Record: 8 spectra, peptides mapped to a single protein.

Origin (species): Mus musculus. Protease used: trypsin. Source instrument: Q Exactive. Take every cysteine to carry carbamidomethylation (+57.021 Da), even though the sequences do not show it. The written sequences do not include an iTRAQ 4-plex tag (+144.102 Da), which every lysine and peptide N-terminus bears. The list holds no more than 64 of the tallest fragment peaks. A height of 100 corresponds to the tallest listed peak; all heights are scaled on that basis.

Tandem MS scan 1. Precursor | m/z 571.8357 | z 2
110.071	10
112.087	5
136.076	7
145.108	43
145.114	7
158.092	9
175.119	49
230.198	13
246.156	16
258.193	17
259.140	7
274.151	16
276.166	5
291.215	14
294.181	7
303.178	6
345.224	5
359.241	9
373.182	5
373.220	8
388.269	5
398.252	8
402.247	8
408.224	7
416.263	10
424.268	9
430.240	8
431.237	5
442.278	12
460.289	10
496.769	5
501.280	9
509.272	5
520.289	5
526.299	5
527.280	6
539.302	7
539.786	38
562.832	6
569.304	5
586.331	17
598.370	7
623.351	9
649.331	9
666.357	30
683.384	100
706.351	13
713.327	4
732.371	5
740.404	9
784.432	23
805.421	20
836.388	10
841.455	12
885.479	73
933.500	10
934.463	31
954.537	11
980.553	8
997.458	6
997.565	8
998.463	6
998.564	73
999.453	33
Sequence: LTTPPVNTR 0.99
Fragment ions: y1 at 175.119; y2 at 276.166; y5 at 586.331; y6 at 683.384; y7 at 784.432; y8 at 885.479; b1 at 258.193; b2 at 359.241; b3 at 460.289; y1-NH3 at 158.092; y2-NH3 at 259.140; y3-NH3 at 373.182; y5-NH3 at 569.304; y6-NH3 at 666.357; b3-H2O at 442.278; a1 at 230.198; p-H2O++ at 562.832; int. PPV at 294.181; int. PPVN at 408.224; int. PPVNT at 509.272; imm R-NH3 at 112.087; cleaved tag at 145.108

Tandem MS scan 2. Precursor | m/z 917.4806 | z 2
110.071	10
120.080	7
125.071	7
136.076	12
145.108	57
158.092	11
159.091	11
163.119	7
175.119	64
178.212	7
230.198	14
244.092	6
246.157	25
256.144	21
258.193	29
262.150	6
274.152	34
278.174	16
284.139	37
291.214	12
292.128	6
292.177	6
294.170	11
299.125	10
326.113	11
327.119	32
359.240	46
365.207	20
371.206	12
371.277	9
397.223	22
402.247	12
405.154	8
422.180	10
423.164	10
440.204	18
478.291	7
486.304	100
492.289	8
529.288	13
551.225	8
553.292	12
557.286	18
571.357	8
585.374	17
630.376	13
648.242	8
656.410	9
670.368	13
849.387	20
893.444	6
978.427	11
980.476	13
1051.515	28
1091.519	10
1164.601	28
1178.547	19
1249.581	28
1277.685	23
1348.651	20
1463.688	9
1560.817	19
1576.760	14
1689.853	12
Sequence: ILDVASLEALNECSR 0.99
Fragment ions: y1 at 175.119; y2 at 262.150; y3 at 422.180; y4 at 551.225; y7 at 849.387; y8 at 978.427; y9 at 1091.519; y10 at 1178.547; y11 at 1249.581; y12 at 1348.651; y13 at 1463.688; y14 at 1576.760; b1 at 258.193; b2 at 371.277; b3 at 486.304; b4 at 585.374; b5 at 656.410; y1-NH3 at 158.092; y3-NH3 at 405.154; y5-NH3 at 648.242; a1 at 230.198; cleaved tag at 145.108

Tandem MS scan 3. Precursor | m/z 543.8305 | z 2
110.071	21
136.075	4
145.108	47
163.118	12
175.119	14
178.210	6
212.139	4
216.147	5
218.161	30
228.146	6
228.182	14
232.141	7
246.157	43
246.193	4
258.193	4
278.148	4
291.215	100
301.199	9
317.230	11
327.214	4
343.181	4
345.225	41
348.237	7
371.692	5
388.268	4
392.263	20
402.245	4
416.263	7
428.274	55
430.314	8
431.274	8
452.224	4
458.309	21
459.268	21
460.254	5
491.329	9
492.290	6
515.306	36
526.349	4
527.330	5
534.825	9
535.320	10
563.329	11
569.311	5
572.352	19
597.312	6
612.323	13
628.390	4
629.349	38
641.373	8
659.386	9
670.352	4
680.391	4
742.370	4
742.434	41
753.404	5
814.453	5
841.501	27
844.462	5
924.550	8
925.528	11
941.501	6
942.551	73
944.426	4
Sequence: TVLNSHK 0.99
Fragment ions: y1 at 291.215; y2 at 428.274; y3 at 515.306; y4 at 629.349; y5 at 742.434; y6 at 841.501; b1 at 246.157; b2 at 345.225; b3 at 458.309; b4 at 572.352; b5 at 659.386; y4-NH3 at 612.323; b2-H2O at 327.214; b5-H2O at 641.373; a1 at 218.161; a2 at 317.230; a3 at 430.314; p-H2O++ at 534.825; p-NH3++ at 535.320; int. LNSH at 452.224; imm H at 110.071; cleaved tag at 145.108

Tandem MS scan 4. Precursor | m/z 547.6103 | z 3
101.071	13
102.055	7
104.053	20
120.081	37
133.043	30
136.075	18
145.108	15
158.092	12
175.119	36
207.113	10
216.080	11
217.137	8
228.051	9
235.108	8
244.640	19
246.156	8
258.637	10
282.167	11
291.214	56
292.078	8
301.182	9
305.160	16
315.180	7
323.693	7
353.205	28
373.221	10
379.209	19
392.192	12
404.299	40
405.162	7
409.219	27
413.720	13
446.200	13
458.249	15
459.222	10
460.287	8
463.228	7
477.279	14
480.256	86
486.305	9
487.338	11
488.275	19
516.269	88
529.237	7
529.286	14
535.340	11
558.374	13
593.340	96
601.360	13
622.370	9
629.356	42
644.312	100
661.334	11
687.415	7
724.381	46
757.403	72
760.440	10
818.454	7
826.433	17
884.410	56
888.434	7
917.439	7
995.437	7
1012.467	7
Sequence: HAYLQCMLASFR 0.99
Fragment ions: y1 at 175.119; y3 at 409.219; y4 at 480.256; y5 at 593.340; y6 at 724.381; y7 at 884.410; y8 at 1012.467; b1 at 282.167; b2 at 353.205; b3 at 516.269; b3++ at 258.637; b4 at 629.356; b4++ at 315.180; b5 at 757.403; b5++ at 379.209; b6 at 917.439; b6++ at 459.222; y1-NH3 at 158.092; y2-NH3 at 305.160; y3-NH3 at 392.192; y4-NH3 at 463.228; y8-NH3 at 995.437; a3 at 488.275; a4 at 601.360; int. AY-CO at 207.113; int. AY at 235.108; int. CM at 292.078; int. CML at 405.162; imm Q at 101.071; imm M at 104.053; imm F at 120.081; imm C(cam) at 133.043; imm Y at 136.075; cleaved tag at 145.108

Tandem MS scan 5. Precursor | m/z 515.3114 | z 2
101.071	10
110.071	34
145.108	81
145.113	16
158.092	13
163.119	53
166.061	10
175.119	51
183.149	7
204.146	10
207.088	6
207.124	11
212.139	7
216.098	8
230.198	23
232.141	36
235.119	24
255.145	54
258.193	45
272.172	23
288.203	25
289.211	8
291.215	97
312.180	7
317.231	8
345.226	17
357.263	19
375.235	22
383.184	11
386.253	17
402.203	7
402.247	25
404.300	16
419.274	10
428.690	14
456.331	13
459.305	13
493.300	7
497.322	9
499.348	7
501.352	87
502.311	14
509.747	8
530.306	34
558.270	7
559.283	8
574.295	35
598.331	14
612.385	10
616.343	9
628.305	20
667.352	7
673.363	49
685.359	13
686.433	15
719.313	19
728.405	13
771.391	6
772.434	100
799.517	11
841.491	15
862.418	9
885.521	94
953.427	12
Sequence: IVVSNTPR 0.99
Fragment ions: y1 at 175.119; y2 at 272.172; y5 at 574.295; y6 at 673.363; y7 at 772.434; b1 at 258.193; b2 at 357.263; b3 at 456.331; y1-NH3 at 158.092; y2-NH3 at 255.145; a1 at 230.198; cleaved tag at 145.108

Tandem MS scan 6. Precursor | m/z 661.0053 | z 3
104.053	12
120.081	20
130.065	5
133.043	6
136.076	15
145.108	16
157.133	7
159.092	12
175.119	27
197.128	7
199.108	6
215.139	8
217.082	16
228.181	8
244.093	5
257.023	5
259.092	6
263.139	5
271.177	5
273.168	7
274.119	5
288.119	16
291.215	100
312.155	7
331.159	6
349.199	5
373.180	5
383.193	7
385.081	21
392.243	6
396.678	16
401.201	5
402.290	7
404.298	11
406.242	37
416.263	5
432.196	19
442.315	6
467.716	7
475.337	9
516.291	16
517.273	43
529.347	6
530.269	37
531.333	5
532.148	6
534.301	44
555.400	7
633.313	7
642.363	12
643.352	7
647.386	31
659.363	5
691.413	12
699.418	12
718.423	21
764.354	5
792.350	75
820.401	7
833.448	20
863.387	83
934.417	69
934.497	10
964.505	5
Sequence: QQEMMAALTDAIQDK 0.99
Fragment ions: y1 at 291.215; y2 at 406.242; y3 at 534.301; y4 at 647.386; y5 at 718.423; y6 at 833.448; y7 at 934.497; b1 at 273.168; b3 at 530.269; b5 at 792.350; b6 at 863.387; b7 at 934.417; y3-H2O at 516.291; y3-NH3 at 517.273; a5 at 764.354; int. LT-H2O at 197.128; int. LT at 215.139; int. TD at 217.082; int. QD at 244.093; int. TDA at 288.119; int. ALTD at 401.201; imm M at 104.053; cleaved tag at 145.108

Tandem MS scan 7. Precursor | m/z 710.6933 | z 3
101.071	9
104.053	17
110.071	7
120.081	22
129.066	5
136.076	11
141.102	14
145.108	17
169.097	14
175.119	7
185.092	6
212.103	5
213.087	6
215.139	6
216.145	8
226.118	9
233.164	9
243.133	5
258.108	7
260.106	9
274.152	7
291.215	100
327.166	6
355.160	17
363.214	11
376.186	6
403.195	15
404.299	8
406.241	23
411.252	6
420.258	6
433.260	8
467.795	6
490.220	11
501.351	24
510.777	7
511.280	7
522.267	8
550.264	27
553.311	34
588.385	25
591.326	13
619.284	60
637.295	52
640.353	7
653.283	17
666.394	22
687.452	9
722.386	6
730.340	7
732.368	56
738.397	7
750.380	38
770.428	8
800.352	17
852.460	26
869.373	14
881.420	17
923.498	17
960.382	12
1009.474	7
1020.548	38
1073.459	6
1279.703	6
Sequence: EEFSIMQTPAGELFDK 0.99
Fragment ions: y1 at 291.215; y2 at 406.241; y3 at 553.311; y4 at 666.394; y6 at 852.460; y7 at 923.498; y8 at 1020.548; y8++ at 510.777; b1 at 274.152; b2 at 403.195; b3 at 550.264; b4 at 637.295; b5 at 750.380; b6 at 881.420; b7 at 1009.474; b4-H2O at 619.284; b5-H2O at 732.368; a3 at 522.267; a5 at 722.386; int. AG at 129.066; int. PA-CO at 141.102; int. PA at 169.097; int. EL-CO at 215.139; int. PAG at 226.118; int. EL at 243.133; int. AGE at 258.108; int. MQ at 260.106; int. QTP at 327.166; int. PAGE at 355.160; int. LFD at 376.186; imm Q at 101.071; imm M at 104.053; imm F at 120.081; cleaved tag at 145.108; y8++ iso1 at 511.280

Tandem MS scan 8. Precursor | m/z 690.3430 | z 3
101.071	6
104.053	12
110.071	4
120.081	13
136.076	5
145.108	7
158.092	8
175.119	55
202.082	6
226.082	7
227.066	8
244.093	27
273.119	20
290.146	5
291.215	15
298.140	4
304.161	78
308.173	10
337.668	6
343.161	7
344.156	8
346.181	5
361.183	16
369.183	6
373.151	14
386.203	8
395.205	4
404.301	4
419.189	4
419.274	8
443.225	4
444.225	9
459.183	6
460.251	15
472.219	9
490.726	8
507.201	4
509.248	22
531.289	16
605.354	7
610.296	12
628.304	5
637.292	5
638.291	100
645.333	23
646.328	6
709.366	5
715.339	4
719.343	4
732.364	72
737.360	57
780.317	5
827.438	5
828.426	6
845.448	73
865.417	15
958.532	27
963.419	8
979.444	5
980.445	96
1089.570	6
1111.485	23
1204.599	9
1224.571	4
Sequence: YSNEVQDMILSNAVADR 0.99
Fragment ions: y1 at 175.119; y2 at 290.146; y3 at 361.183; y4 at 460.251; y5 at 531.289; y6 at 645.333; y7 at 732.364; y8 at 845.448; y9 at 958.532; y10 at 1089.570; y11 at 1204.599; b1 at 308.173; b2 at 395.205; b3 at 509.248; b4 at 638.291; b5 at 737.360; b6 at 865.417; b7 at 980.445; b8 at 1111.485; b9 at 1224.571; y1-NH3 at 158.092; y2-NH3 at 273.119; y3-NH3 at 344.156; y4-NH3 at 443.225; y6-NH3 at 628.304; y7-NH3 at 715.339; y8-H2O at 827.438; y8-NH3 at 828.426; b5-H2O at 719.343; b7-NH3 at 963.419; a4 at 610.296; a5 at 709.366; int. SN at 202.082; int. NE-H2O at 226.082; int. NE at 244.093; int. NEV at 343.161; int. LSNA at 386.203; imm Q at 101.071; imm M at 104.053; imm Y at 136.076; cleaved tag at 145.108

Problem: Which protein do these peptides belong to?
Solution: Stalled ribosome sensor GCN1 (Gcn1, E9PVA8).